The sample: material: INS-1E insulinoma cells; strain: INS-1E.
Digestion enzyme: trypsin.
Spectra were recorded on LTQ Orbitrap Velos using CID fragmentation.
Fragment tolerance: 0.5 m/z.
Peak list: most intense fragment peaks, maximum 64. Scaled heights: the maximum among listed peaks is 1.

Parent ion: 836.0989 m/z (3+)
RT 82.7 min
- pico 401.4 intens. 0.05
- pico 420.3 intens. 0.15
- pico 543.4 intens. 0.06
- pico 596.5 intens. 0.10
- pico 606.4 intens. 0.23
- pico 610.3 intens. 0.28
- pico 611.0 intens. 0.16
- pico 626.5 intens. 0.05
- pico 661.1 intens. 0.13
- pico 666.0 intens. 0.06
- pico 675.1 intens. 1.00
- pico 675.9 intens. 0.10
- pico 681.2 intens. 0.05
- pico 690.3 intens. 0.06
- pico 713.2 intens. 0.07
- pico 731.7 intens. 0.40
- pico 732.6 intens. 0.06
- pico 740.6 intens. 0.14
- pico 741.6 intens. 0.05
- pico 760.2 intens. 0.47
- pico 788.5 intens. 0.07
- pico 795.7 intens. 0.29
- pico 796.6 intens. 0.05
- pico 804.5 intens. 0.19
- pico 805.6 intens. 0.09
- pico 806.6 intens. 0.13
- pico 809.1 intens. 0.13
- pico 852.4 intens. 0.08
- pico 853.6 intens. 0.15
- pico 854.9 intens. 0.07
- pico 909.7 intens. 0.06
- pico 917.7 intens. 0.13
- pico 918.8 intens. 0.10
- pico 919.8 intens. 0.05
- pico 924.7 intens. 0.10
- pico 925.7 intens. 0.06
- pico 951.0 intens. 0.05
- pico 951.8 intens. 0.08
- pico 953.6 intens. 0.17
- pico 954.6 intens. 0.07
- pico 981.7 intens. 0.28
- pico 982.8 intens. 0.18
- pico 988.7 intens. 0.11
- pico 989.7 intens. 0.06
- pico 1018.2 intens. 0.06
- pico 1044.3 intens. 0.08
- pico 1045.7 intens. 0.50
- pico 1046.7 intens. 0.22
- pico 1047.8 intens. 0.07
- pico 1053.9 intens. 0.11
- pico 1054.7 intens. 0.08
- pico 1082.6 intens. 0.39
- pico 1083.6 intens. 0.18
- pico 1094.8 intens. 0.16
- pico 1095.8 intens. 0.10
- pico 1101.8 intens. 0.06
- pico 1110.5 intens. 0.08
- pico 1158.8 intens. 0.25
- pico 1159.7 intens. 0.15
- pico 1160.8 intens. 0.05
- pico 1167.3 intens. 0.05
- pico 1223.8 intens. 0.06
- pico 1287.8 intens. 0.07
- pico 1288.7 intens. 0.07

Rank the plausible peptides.
  [iTRAQ8plex]-DADSLFEHELGALNM[Oxidation]AALLR (99%)

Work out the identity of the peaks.
401.4  y3 +LLR
543.4  y5 +AA
804.5  y7 +NM[Oxidation]
917.7  y8 +L
988.7  y9 +A
1045.7  y10 +G
1158.8  y11 +L
1287.8  y12 +E
713.2  y13 2+ +H
1044.3  y19 2+
420.3  b1 +[iTRAQ8plex]-D
606.4  b3 +AD
806.6  b5 +SL
953.6  b6 +F
1082.6  b7 +E
610.3  b8 2+ +H
675.1  b9 2+ +E
731.7  b10 2+ +L
760.2  b11 2+ +G
795.7  b12 2+ +A
852.4  b13 2+ +L
1018.2  b16 2+ +NM[Oxidation]A
1053.9  b17 2+ +A
1110.5  b18 2+ +L
788.5  b5-H2O
805.6  y7 iso1
918.8  y8 iso1
954.6  b6 iso1
989.7  y9 iso1
1046.7  y10 iso1
1083.6  b7 iso1
1159.7  y11 iso1
1288.7  y12 iso1

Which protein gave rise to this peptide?
Zinc finger CCCH type containing 13 (Zc3h13, E9PSN4, Rattus norvegicus), residues 1618 to 1637 (not unique: other genes encoding it, 1).

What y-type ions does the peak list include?
y3, y5, y7, y8, y9, y10, y11, y12, y13 and y19.

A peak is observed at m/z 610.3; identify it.
The ion observed at m/z 610.3 is b8 2+. It represents the first 8 residues (DADSLFEH), charge 2+.